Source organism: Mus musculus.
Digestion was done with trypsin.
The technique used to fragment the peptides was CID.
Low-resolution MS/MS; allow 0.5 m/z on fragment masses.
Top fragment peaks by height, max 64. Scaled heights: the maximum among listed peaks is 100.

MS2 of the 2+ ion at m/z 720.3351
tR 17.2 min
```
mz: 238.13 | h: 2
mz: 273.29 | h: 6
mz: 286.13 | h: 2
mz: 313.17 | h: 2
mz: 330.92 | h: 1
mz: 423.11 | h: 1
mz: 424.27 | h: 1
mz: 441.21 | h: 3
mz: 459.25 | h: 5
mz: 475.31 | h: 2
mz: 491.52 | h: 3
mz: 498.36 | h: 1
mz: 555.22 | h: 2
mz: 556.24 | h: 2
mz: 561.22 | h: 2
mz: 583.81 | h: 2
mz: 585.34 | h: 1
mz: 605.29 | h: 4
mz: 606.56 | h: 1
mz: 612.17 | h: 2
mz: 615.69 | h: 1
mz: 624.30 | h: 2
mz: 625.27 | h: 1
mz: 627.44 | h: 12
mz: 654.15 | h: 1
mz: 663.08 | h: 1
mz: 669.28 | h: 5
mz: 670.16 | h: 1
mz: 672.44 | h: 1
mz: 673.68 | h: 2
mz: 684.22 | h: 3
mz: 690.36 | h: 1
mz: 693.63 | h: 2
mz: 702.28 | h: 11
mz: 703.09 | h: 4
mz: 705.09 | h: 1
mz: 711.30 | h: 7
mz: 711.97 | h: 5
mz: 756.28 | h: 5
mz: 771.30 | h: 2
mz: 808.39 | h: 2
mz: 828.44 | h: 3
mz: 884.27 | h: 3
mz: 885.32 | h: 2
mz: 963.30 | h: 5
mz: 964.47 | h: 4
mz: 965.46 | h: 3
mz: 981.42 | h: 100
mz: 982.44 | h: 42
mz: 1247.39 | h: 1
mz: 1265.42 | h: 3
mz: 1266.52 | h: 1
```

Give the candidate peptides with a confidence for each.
{"GESGKPGASGHNGER": "99%"}

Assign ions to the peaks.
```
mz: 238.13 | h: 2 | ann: ?
mz: 273.29 | h: 6 | ann: ?
mz: 286.13 | h: 2 | ann: ?
mz: 313.17 | h: 2 | ann: b4-H2O
mz: 330.92 | h: 1 | ann: ?
mz: 423.11 | h: 1 | ann: ?
mz: 424.27 | h: 1 | ann: ?
mz: 441.21 | h: 3 | ann: b5-H2O
mz: 459.25 | h: 5 | ann: b5
mz: 475.31 | h: 2 | ann: ?
mz: 491.52 | h: 3 | ann: y10++
mz: 498.36 | h: 1 | ann: ?
mz: 555.22 | h: 2 | ann: y11++
mz: 556.24 | h: 2 | ann: ?
mz: 561.22 | h: 2 | ann: ?
mz: 583.81 | h: 2 | ann: y12++
mz: 585.34 | h: 1 | ann: ?
mz: 605.29 | h: 4 | ann: ?
mz: 606.56 | h: 1 | ann: ?
mz: 612.17 | h: 2 | ann: y5
mz: 615.69 | h: 1 | ann: ?
mz: 624.30 | h: 2 | ann: ?
mz: 625.27 | h: 1 | ann: ?
mz: 627.44 | h: 12 | ann: y13++
mz: 654.15 | h: 1 | ann: ?
mz: 663.08 | h: 1 | ann: ?
mz: 669.28 | h: 5 | ann: y6
mz: 670.16 | h: 1 | ann: y6 iso1
mz: 672.44 | h: 1 | ann: ?
mz: 673.68 | h: 2 | ann: ?
mz: 684.22 | h: 3 | ann: b8
mz: 690.36 | h: 1 | ann: ?
mz: 693.63 | h: 2 | ann: ?
mz: 702.28 | h: 11 | ann: ?
mz: 703.09 | h: 4 | ann: ?
mz: 705.09 | h: 1 | ann: ?
mz: 711.30 | h: 7 | ann: parent-H2O++
mz: 711.97 | h: 5 | ann: ?
mz: 756.28 | h: 5 | ann: y7
mz: 771.30 | h: 2 | ann: ?
mz: 808.39 | h: 2 | ann: ?
mz: 828.44 | h: 3 | ann: b10
mz: 884.27 | h: 3 | ann: y9
mz: 885.32 | h: 2 | ann: y9 iso1
mz: 963.30 | h: 5 | ann: y10-H2O
mz: 964.47 | h: 4 | ann: ?
mz: 965.46 | h: 3 | ann: ?
mz: 981.42 | h: 100 | ann: y10
mz: 982.44 | h: 42 | ann: y10 iso1
mz: 1247.39 | h: 1 | ann: ?
mz: 1265.42 | h: 3 | ann: b14
mz: 1266.52 | h: 1 | ann: b14 iso1
```